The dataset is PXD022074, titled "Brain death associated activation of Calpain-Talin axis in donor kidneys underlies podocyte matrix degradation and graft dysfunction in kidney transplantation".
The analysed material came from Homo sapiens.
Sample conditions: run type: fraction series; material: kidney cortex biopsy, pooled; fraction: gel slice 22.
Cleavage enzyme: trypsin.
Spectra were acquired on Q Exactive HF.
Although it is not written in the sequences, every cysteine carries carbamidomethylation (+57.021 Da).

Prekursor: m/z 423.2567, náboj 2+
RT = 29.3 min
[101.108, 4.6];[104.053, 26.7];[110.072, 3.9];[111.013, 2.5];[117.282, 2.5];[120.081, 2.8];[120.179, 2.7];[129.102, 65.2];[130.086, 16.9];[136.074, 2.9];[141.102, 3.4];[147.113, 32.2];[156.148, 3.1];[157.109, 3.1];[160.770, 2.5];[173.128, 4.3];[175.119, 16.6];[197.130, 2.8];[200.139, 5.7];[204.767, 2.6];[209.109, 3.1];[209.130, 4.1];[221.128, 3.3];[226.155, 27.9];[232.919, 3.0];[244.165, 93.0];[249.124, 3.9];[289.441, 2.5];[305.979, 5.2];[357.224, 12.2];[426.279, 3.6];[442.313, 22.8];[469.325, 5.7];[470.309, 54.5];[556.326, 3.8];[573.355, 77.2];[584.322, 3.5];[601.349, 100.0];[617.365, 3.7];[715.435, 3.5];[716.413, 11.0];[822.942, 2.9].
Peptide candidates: not identified
Neutral mass: 844.499 Da